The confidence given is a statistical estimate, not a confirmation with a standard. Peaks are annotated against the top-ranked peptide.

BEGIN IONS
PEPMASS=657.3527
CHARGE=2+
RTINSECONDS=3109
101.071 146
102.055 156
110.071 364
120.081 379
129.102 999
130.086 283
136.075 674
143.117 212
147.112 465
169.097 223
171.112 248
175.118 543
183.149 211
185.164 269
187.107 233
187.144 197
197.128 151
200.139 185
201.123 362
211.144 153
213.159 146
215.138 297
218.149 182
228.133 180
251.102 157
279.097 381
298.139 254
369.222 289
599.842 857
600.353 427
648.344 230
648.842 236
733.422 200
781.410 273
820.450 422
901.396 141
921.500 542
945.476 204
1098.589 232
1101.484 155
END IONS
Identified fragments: 175.12 [y1], 369.22 [y3], 599.84 [y10²⁺], 945.48 [b8], 781.41 [y6-NH3], 648.34 [precursor-H2O²⁺], 648.84 [precursor-NH3²⁺]
Top candidate: DSVTLSWRPPR
How sure: 0.90
Modified residues: none; Elemental formula: C58H92N18O17; Monoisotopic mass: 1312.6888 Da; Share of listed intensity explained: 21%; Neutral mass: 1312.691 Da

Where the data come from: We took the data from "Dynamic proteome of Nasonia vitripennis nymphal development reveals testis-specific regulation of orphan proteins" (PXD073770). Sampled organism(s): Nasonia vitripennis. The proteins had been digested by trypsin. MS instrument: Q Exactive HF.